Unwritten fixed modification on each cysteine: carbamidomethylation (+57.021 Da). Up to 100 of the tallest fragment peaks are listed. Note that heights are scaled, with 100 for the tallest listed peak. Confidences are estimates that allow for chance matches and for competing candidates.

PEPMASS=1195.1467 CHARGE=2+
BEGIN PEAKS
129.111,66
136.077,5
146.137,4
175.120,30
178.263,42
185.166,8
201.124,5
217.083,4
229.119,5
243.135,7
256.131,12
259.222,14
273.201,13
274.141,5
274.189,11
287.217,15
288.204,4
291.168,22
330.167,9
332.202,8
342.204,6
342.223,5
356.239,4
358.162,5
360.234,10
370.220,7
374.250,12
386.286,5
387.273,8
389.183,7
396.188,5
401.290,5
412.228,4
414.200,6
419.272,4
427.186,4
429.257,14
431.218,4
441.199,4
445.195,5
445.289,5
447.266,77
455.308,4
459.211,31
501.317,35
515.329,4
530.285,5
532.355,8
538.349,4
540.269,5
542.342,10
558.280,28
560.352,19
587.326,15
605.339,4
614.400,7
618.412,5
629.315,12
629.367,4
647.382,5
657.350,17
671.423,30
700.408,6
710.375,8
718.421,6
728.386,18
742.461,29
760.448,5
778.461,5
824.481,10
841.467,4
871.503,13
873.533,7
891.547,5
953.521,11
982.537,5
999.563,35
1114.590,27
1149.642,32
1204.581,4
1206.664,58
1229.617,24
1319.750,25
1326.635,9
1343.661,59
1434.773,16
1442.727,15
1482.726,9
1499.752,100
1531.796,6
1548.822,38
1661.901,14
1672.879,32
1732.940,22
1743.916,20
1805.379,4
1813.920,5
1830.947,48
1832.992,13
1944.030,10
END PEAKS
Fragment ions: 175.120 = y1, 217.083 = b2, 288.204 = y2, 330.167 = b3, 342.204 = internal IEV, 358.162 = internal DIE, 401.290 = y3, 414.200 = internal AIND, 431.218 = a4, 441.199 = b4-H2O, 459.211 = b4, 530.285 = a5, 538.349 = y4, 540.269 = b5-H2O, 558.280 = b5, 657.350 = b6, 710.375 = b7-H2O, 728.386 = b7, 824.481 = y7, 841.467 = b8, 953.521 = y8, 1149.642 = y10, 1206.664 = y11, 1319.750 = y12, 1434.773 = y13, 1531.796 = y14-NH3, 1548.822 = y14, 1661.901 = y15, 1732.940 = y16
Proposed peptide: TDIEVVAINDLGPVETNAHLLR
Reliability: 0.99
Close rivals: none
Modifications: none
Chemical formula: C104H173N29O35
Calculated monoisotopic mass: 2388.2649 Da
Bonds covered: 17 of 21
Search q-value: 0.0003
Residues whose order the peaks leave open: T1-D2, P13-V14, T16-A18

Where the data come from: Species: Rhizobium etli CFN 42. Digest: trypsin. Fragmentation was carried out by HCD, with LTQ as the instrument.